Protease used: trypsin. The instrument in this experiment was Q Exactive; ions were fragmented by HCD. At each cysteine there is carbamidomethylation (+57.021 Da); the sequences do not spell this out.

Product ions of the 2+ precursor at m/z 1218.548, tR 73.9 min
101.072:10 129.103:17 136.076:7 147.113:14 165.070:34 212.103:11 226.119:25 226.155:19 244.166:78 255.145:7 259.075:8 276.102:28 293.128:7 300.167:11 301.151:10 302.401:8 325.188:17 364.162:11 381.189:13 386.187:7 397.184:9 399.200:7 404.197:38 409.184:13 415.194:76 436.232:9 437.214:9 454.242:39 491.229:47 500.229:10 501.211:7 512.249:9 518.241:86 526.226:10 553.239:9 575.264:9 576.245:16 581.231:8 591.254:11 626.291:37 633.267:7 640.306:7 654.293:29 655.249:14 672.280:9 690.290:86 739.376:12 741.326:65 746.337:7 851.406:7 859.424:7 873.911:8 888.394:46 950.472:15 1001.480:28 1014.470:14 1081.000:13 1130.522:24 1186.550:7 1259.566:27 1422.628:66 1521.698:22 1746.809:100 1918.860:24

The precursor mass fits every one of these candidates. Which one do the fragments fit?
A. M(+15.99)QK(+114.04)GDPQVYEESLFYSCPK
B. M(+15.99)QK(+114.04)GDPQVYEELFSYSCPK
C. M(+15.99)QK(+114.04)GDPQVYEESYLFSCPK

Answer: B
Tally of matched b and y ions: 19 for A, 21 for B and 18 for C.

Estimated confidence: 99%
Fragment matches:
1746.809  y14
690.290  b5
518.241  b3
244.166  y2
415.194  K(+114.04)GD internal
1422.628  y11
741.326  y6
491.229  y4
888.394  y7
454.242  b3-CH4SO
404.197  y3
626.291  b5-CH4SO
654.293  y5
1001.480  y8
276.102  b2
1259.566  y10
226.119  PQ internal
1130.522  y9
1918.860  y16
1521.698  y12
226.155  y2-H2O
129.103  y1-H2O
325.188  PQV internal
950.472  b8-CH4SO
1014.470  b8
147.113  y1
1081.000  y17++
300.167  K(+114.04)G internal
212.103  b2-CH4SO
500.229  b3-H2O
101.072  imm. Q
575.264  b4
672.280  b5-H2O
512.249  K(+114.04)GDP internal
259.075  b2-NH3
873.911  y14++
501.211  b3-NH3
1186.550  prec-CH4SO++
851.406  b7-CH4SO
746.337  PQVYEE internal
386.187  y3-H2O
136.076  imm. Y